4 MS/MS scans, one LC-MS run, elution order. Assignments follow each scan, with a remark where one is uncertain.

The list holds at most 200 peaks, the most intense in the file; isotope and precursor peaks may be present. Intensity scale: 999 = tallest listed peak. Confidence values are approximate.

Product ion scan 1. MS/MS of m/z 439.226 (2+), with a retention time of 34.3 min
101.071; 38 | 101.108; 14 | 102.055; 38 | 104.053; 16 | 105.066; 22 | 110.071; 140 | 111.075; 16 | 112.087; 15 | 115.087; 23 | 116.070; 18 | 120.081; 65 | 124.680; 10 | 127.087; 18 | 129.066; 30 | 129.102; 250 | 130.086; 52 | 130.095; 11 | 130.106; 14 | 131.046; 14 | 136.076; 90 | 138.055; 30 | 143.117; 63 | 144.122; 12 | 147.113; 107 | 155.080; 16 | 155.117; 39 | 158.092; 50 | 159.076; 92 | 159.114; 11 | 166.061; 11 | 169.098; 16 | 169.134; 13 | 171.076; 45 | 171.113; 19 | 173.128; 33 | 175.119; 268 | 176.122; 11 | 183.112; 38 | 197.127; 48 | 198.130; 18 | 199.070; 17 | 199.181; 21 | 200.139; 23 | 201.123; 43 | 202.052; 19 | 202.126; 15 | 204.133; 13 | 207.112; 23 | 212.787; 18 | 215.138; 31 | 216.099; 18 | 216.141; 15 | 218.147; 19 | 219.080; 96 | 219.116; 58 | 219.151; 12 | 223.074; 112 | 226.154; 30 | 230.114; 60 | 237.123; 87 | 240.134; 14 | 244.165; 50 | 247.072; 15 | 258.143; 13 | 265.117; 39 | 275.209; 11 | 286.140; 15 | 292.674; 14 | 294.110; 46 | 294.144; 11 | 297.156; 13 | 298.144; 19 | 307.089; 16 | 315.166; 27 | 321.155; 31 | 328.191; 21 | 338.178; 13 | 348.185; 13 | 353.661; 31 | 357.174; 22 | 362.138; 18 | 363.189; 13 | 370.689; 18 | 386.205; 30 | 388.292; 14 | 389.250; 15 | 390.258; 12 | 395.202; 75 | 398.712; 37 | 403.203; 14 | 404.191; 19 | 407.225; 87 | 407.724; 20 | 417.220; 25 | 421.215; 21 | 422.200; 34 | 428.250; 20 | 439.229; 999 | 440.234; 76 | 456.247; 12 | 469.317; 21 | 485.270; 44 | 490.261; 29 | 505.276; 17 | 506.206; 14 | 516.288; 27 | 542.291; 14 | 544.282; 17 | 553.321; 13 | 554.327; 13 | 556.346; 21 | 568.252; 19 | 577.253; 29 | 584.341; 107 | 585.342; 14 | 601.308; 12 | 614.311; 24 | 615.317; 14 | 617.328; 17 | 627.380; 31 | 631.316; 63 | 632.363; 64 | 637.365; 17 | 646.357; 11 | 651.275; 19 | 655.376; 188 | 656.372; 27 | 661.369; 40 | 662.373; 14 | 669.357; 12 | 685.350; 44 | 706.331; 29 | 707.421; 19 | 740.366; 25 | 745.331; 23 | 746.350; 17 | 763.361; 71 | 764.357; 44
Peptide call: KADIGVAM[Oxidation]G
Posterior probability: 0.99
Not ruled out: nothing close
Molecular formula: C36H64N10O13S | Intensity explained: 37% | Backbone bonds with an ion: 6 of 8
Ions assigned:
a1	101.108
M immonium	104.053
y2-CH4SO	159.076
b2-NH3	183.112
b2	200.139
y2	223.074
y3-CH4SO	230.114
b6²⁺	292.674
y3	294.110
b3-H2O	297.156
b3	315.166
b7²⁺	328.191
y5-CH4SO	386.205
precursor-CH4SO²⁺	407.225
precursor-CH4SO²⁺ isotope	407.724
b4	428.250
precursor²⁺	439.229
b5	485.270
a6	556.346
b6	584.341
b6 isotope	585.342
y7-CH4SO	614.311
y7-CH4SO isotope	615.317
a7	627.380
b7-H2O	637.365
b7	655.376
y8-CH4SO	685.350

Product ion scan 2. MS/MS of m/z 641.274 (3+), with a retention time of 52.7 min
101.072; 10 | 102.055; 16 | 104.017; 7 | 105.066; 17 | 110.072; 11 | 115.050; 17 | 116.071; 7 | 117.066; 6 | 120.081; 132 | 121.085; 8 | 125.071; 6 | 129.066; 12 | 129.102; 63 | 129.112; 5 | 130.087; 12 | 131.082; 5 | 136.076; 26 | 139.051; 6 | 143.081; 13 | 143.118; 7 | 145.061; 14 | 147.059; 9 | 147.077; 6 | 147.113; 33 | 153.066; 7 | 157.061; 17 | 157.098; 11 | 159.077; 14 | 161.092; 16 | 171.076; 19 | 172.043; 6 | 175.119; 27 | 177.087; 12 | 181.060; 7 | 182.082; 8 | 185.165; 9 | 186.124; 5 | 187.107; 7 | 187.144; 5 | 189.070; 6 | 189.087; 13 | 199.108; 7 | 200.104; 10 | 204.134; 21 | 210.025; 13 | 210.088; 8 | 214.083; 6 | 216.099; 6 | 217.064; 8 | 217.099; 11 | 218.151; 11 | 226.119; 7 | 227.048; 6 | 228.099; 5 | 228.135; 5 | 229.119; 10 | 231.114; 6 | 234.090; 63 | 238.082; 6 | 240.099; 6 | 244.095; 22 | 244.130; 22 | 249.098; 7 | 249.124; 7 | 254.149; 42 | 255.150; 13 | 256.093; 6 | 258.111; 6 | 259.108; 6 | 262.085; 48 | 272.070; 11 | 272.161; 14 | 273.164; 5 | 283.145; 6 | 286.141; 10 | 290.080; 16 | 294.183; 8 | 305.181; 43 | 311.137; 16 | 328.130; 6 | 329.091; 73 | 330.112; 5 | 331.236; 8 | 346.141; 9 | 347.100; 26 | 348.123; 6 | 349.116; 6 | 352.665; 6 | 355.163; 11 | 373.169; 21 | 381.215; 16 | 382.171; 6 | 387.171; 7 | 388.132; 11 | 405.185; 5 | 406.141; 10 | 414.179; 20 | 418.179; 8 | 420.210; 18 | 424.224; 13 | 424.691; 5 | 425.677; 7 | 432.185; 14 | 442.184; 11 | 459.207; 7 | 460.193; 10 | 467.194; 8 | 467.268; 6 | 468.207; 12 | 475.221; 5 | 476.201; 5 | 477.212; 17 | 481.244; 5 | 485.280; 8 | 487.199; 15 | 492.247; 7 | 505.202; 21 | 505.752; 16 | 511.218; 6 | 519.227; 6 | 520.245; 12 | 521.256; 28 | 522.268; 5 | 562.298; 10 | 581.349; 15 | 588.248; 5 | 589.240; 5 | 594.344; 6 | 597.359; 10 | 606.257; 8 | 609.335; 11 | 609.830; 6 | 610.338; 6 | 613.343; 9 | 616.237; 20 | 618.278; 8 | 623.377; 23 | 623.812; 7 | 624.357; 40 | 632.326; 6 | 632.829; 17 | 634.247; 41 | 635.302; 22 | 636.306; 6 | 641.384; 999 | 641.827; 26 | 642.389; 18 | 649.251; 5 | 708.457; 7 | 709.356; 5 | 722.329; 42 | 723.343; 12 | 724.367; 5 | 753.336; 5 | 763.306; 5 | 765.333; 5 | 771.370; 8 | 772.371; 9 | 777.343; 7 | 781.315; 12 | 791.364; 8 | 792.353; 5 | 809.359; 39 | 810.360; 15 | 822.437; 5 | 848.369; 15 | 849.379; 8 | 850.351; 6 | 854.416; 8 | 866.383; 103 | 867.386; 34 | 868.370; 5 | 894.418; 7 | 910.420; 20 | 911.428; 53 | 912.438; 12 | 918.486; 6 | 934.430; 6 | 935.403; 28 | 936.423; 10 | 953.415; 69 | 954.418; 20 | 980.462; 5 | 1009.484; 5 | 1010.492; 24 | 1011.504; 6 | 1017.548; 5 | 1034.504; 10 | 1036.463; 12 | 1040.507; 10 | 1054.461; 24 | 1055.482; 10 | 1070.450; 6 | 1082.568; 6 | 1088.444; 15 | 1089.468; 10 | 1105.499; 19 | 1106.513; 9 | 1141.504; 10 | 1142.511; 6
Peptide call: SC[Propionamide]SGVEFSTSGSSNTDTGK
Posterior probability: 0.70
Not ruled out: nothing close
Ions assigned:
E immonium	102.055
internal SG-CO	117.066
F immonium	120.081
F immonium isotope	121.085
y1-H2O	129.102
y1-NH3	130.087
internal TG-CO	131.082
internal SG	145.061
y1	147.113
internal GV	157.098
internal TG	159.077
internal ST-CO	161.092
internal ST-H2O	171.076
y2-H2O	186.124
y2-NH3	187.107
internal ST	189.087
y2	204.134
internal NT	216.099
internal SGV-H2O	226.119
internal VE	229.119
a2	234.090
internal SGV	244.130
b2	262.085
internal GVE	286.141
y3	305.181
b3	349.116
y7-H2O²⁺	352.665
internal SGVE	373.169
b4-H2O	388.132
y8²⁺	405.185
b4	406.141
y4	420.210
y9-H2O²⁺	424.691
y10-H2O²⁺	468.207
y10²⁺	477.212
b5-H2O	487.199
b5	505.202
y11-NH3²⁺	519.227
y5	521.256
a6	606.257
b6-H2O	616.237
y6-NH3	618.278
b6	634.247
y6	635.302
y6 isotope	636.306
y7	722.329
b7-H2O	763.306
b7	781.315
y8	809.359
y8 isotope	810.360
y9-H2O	848.369
y9-H2O isotope	849.379
y9	866.383
y9 isotope	867.386
y10-H2O	935.403
y10	953.415
y10 isotope	954.418
y11-H2O	1036.463
y11	1054.461
y12	1141.504
y12 isotope	1142.511

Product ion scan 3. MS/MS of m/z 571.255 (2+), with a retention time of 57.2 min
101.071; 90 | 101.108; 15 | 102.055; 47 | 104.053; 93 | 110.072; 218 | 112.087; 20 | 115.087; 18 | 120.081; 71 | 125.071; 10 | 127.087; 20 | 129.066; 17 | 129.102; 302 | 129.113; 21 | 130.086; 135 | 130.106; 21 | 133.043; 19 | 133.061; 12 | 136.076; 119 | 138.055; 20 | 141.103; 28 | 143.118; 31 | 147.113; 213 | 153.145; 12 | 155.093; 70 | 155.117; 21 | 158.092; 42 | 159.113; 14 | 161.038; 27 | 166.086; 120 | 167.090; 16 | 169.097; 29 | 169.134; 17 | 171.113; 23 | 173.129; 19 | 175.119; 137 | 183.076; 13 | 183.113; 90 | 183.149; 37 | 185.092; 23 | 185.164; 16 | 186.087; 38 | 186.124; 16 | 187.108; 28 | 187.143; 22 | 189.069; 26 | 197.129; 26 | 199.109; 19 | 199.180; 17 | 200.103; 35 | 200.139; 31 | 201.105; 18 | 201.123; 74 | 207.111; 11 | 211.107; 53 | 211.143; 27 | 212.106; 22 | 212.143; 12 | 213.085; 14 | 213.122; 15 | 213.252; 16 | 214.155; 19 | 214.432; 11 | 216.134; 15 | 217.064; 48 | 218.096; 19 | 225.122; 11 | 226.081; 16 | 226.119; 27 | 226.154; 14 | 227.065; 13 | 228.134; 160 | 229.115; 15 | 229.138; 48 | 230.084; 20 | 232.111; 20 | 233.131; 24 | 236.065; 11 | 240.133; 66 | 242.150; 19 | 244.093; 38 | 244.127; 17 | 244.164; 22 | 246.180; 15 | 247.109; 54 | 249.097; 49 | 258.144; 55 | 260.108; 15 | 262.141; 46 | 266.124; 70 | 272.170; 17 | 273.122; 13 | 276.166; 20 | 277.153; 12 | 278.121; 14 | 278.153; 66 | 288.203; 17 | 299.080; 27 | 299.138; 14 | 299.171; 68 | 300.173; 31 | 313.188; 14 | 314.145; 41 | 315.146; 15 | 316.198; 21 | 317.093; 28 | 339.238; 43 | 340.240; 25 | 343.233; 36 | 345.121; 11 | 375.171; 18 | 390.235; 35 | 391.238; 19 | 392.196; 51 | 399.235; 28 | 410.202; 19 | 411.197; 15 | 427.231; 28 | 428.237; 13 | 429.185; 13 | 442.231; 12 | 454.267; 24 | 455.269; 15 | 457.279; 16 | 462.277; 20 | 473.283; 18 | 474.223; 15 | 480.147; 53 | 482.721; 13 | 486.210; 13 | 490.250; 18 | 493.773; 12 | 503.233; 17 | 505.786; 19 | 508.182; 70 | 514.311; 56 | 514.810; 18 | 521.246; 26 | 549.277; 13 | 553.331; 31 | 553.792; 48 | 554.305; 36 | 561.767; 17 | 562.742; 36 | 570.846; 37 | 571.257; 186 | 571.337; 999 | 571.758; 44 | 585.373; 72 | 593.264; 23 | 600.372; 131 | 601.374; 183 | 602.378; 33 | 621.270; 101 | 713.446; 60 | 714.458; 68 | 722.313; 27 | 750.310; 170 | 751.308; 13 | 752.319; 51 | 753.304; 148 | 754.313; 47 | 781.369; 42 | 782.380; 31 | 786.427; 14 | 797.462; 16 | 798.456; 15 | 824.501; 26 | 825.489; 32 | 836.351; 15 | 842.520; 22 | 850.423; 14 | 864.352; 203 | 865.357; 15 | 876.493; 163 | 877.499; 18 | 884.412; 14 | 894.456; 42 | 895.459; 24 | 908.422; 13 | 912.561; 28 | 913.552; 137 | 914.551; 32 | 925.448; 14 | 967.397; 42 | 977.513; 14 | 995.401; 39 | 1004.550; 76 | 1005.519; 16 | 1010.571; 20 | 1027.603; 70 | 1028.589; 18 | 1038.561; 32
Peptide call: M[Oxidation]S[Dehydrated]QYLENMK
Posterior probability: 0.85
Not ruled out: nothing close
Molecular formula: C48H76N12O16S2 | Intensity explained: 26% | Backbone bonds with an ion: 7 of 8
Ions assigned:
Q immonium	101.071
K immonium	101.108
E immonium	102.055
M immonium	104.053
y1-H2O	129.102
y1-NH3	130.086
y1-H2O isotope	130.106
Y immonium	136.076
y1	147.113
a2	189.069
b2	217.064
y2	278.153
b3	345.121
y3-NH3	375.171
y3	392.196
y4-H2O	503.233
b4	508.182
y4	521.246
precursor-NH3²⁺	562.742
precursor²⁺	571.257
precursor²⁺ isotope	571.758
b5	621.270
a6	722.313
b6	750.310
b6 isotope	751.308
b7	864.352
b7 isotope	865.357
y7-NH3	908.422
y7	925.448
a8	967.397
b8	995.401

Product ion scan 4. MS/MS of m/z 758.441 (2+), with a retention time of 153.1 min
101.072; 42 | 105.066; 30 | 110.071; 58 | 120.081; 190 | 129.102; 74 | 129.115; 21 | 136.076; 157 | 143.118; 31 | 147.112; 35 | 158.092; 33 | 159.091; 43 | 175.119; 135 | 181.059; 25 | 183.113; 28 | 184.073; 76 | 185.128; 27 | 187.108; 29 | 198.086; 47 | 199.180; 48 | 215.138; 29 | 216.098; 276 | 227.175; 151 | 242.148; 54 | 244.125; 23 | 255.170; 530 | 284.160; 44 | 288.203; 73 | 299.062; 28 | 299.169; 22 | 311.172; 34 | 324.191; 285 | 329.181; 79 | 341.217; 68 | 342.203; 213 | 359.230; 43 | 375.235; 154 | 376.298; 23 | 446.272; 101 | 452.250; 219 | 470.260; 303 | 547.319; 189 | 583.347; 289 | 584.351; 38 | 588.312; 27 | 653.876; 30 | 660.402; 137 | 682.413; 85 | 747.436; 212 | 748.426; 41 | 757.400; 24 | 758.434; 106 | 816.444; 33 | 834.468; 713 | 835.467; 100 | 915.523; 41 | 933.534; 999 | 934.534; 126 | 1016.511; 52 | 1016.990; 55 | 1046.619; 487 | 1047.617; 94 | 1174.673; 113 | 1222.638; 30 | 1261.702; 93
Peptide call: [Formyl]-LISQIVSSITASLR
Posterior probability: 0.85
Not ruled out: nothing close
Molecular formula: C66H118N18O22 | Intensity explained: 82% | Backbone bonds with an ion: 12 of 13
Ions assigned:
Q immonium	101.072
R immonium	129.115
y1-NH3	158.092
y1	175.119
internal VS	187.108
internal SQ-H2O	198.086
internal IT	215.138
internal SQ	216.098
a2	227.175
internal QI	242.148
b2	255.170
y2	288.203
internal ISQ-H2O	311.172
b3-H2O	324.191
internal ISQ	329.181
internal QIV	341.217
b3	342.203
y3	375.235
y4	446.272
b4-H2O	452.250
b4	470.260
y5	547.319
b5	583.347
b5 isotope	584.351
y6	660.402
b6	682.413
y7	747.436
y8	834.468
y8 isotope	835.467
y9-H2O	915.523
y9	933.534
y9 isotope	934.534
y10	1046.619
y10 isotope	1047.617
y11	1174.673
y12	1261.702

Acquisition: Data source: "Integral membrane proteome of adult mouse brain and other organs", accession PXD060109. organism=Mus musculus. Membrane preparations extracted with 100 mM Na2CO3 pH 11, pellets solubilized in ComplexioLyte91, short SDS-PAGE, in-gel tryptic digestion; nanoLC C18 reversed-phase, LTQ Orbitrap XL (also Q Exactive HF-X), label-free quantification. Sample details: genotype: wild type; material: intestine; extract: integral membrane fraction (carbonate-extracted); time: adult. The digesting enzyme was trypsin.